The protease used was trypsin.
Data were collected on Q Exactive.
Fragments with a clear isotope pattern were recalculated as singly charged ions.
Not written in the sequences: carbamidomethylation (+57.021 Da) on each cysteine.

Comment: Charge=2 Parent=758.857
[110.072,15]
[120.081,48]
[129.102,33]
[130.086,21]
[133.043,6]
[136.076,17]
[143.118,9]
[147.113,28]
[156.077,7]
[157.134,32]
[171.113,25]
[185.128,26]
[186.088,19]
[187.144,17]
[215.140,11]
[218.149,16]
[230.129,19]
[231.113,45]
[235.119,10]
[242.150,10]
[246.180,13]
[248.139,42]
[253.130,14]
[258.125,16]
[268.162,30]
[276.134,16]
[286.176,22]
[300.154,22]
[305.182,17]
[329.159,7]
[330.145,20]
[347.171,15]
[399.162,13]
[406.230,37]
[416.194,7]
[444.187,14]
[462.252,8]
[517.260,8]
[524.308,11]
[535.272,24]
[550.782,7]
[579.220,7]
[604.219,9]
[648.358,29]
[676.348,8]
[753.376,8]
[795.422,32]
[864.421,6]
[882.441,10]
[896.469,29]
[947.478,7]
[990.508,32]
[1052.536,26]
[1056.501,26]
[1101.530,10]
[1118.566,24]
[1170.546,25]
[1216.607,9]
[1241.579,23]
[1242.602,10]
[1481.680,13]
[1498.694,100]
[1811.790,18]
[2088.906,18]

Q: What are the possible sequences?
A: QFANCTFLETSAK
ID confidence: 99%

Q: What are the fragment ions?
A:
m/z 120.08: immonium F
m/z 248.14: a2
m/z 406.23: y4
m/z 129.10: y1-18
m/z 795.42: y7
m/z 648.36: y6
m/z 896.47: y8
m/z 147.11: y1
m/z 1056.50: y9
m/z 1170.55: y10
m/z 535.27: y5
m/z 1241.58: y11
m/z 130.09: y1-17
m/z 330.15: b3-17
m/z 305.18: y3
m/z 218.15: y2
m/z 276.13: b2
m/z 258.13: b2-18
m/z 347.17: b3
m/z 444.19: b4-17
m/z 604.22: b5-17
m/z 517.26: y5-18
m/z 329.16: b3-18
m/z 133.04: immonium C(cam)